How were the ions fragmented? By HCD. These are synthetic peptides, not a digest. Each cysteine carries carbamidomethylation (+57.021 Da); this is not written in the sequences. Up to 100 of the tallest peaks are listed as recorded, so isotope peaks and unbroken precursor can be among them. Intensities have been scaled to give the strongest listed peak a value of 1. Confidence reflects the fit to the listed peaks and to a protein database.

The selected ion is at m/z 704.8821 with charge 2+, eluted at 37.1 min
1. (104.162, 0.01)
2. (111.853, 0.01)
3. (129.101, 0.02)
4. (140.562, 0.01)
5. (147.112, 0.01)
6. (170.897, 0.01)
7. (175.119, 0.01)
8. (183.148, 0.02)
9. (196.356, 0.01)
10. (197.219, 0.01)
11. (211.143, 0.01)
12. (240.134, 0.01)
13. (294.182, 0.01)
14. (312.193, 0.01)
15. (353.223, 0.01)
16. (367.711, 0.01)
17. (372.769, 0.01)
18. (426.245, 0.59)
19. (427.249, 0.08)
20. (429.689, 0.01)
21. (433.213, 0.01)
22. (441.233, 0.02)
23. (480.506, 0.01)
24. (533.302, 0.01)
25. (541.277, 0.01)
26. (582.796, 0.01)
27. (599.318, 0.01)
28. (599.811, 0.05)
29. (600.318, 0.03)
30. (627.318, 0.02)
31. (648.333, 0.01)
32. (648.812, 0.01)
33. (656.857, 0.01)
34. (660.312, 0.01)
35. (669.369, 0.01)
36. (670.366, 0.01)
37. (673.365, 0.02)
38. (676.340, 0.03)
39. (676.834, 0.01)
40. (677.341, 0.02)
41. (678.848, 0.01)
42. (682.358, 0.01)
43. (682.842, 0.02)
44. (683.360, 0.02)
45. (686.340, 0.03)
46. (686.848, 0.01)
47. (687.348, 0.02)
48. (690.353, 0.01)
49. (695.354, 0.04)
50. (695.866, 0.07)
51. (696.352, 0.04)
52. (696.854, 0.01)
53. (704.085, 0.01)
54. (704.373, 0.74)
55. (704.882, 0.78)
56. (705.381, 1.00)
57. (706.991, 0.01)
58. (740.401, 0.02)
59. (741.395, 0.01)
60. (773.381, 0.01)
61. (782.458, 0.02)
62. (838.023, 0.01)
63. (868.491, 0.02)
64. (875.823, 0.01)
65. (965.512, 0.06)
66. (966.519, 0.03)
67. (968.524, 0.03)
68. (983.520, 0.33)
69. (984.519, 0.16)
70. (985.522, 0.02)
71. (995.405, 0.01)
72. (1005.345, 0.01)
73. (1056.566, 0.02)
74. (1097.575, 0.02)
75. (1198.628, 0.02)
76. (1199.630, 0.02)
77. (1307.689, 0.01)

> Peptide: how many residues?
12 residues long.

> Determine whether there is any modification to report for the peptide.
No modification to report.

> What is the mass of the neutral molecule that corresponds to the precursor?
Neutral mass: 1407.750 Da; formula: (m/z − 1.00728) × 2.

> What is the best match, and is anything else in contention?
#1 PLTEWLKDPGPR: 99%

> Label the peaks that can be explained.
175.119 (y1); 183.148 (a2); 211.143 (b2); 294.182 (b3-H2O); 312.193 (b3); 426.245 (y4); 427.249 (y4 isotope); 441.233 (b4); 541.277 (y5); 599.318 (a5); 599.811 (y10++); 600.318 (y10++ isotope); 627.318 (b5); 669.369 (y6); 695.866 (parent-H2O++); 704.882 (parent++); 705.381 (parent++ isotope); 740.401 (b6); 782.458 (y7); 868.491 (b7); 965.512 (b8-H2O); 966.519 (b8-H2O isotope); 968.524 (y8); 983.520 (b8); 984.519 (b8 isotope); 985.522 (b8 2nd isotope); 1097.575 (y9); 1198.628 (y10); 1199.630 (y10 isotope)

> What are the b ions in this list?
b2, b3, b4, b5, b6, b7 and b8.